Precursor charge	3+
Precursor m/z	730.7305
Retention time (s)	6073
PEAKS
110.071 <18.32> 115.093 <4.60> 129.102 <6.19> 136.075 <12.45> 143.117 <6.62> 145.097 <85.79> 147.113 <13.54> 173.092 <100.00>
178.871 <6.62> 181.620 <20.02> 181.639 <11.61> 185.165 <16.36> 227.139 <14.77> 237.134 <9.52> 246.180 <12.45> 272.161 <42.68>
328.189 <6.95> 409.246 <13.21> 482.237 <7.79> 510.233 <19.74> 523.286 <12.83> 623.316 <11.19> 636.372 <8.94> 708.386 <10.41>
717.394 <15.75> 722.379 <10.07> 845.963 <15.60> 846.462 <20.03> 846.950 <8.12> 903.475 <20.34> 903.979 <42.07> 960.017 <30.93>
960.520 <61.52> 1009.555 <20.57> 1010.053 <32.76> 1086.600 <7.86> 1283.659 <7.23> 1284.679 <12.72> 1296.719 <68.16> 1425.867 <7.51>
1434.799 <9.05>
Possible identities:
1. TAVLDGTVHPLTSYVINYVK (confidence 0.99)
PTMs: none | Calculated mass: 2189.1732 Da | Share of listed intensity explained: 79% | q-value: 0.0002 | Measured neutral mass: 2189.170 Da | Residues whose order the peaks leave open: T1-A2, G6-V8, P10-V15
Labelled peaks:
110.071  imm H
129.102  y1-H2O+
136.075  imm Y
145.097  a2+
147.113  y1+
173.092  b2+
237.134  int. VH
246.180  y2+
272.161  b3+
328.189  int. VLD
409.246  y3+
523.286  y4+
636.372  y5+
708.386  y12-H2O++
717.394  y12++
845.963  y15++
846.462  y15++ isotope
903.475  y16++
903.979  y16++ isotope
960.017  y17++
960.520  y17++ isotope
1009.555  y18++
1010.053  y18++ isotope
1296.719  y11+

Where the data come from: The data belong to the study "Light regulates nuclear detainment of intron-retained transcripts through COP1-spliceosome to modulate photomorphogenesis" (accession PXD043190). Taxonomy: Arabidopsis thaliana. Sample details: genotype: DCS3 overexpression (HA tag); treatment: immunoprecipitation bait DCS3 (HA tag). Enzyme: trypsin. The instrument was Orbitrap Fusion, and the fragmentation method was HCD.